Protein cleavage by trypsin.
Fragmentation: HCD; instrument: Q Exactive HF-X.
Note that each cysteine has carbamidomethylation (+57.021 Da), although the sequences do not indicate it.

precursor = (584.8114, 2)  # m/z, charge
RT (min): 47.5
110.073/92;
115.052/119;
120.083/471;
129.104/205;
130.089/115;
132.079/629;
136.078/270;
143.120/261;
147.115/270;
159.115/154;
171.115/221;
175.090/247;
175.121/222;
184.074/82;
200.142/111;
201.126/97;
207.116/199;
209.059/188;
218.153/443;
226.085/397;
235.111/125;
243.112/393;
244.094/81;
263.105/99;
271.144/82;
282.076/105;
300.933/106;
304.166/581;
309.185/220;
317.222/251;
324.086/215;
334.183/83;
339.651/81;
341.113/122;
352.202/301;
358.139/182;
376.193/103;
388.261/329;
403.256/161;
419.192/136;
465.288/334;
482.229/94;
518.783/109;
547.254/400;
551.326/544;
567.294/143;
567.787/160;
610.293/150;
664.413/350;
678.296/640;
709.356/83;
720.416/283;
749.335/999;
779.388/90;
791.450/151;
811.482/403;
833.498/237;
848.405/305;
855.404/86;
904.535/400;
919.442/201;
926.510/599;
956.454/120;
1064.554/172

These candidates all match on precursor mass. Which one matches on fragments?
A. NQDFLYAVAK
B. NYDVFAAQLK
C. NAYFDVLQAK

A

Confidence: 99%
Fragment assignments: [(147.115, "y1"), (218.153, "y2"), (317.222, "y3"), (388.261, "y4"), (551.326, "y5"), (664.413, "y6"), (811.482, "y7"), (926.510, "y8"), (243.112, "b2"), (358.139, "b3"), (129.104, "y1-H2O"), (130.089, "y1-NH3"), (200.142, "y2-H2O"), (201.126, "y2-NH3"), (518.783, "y9-H2O^2"), (226.085, "b2-NH3"), (341.113, "b3-NH3"), (334.183, "internal-YAV"), (376.193, "internal-DFL"), (120.083, "immonium F"), (136.078, "immonium Y")]
Probable second peptide in the scan: LTHLPTGIAVAMQDER, 3+, precursor 584.65. Ions: y1 175.121, y2 304.166, b3 352.202, y3 419.192, b4 465.288, y4 547.254, y5 678.296, b7 720.416, y6 749.335, b8 833.498, y7 848.405, b9 904.535, y8 919.442